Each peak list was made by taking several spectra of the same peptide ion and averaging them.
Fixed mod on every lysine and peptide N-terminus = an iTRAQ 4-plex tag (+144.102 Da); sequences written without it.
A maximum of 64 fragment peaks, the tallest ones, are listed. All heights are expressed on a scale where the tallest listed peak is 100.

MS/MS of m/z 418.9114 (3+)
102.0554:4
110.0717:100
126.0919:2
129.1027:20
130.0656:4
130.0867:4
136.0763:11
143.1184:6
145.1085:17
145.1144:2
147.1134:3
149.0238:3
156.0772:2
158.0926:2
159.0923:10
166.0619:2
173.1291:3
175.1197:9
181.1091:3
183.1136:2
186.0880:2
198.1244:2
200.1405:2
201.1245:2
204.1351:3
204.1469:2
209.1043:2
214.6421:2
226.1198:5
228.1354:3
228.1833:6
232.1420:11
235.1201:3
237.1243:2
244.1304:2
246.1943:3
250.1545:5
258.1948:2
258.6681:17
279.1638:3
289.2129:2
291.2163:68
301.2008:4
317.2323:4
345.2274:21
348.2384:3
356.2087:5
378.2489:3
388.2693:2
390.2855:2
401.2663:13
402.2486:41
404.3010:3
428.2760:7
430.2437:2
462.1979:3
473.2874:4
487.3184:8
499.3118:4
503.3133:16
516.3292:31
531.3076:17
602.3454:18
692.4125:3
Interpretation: SLWAHPQK
Conf.: near certain, 99%
Chemical formula: C53[13C]6H91N15[15N]2O13; Share of listed intensity explained: 70%; Order taken from the database: P6-Q7
Peak annotations:
  110.0717 imm. H
  145.1085 tag ion
  159.0923 imm. W
  181.1091 int. AH-CO
  198.1244 int. PQ-CO
  204.1469 a1
  209.1043 int. AH
  226.1198 int. PQ
  232.1420 b1
  235.1201 int. HP
  250.1545 y3-NH3++
  258.6681 y3++
  291.2163 y1
  317.2323 a2
  345.2274 b2
  401.2663 y2-H2O
  402.2486 y2-NH3
  503.3133 a3
  516.3292 y3
  531.3076 b3
  602.3454 b4

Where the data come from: The analysed material came from Plasmodium falciparum. Method used for fragmentation: HCD.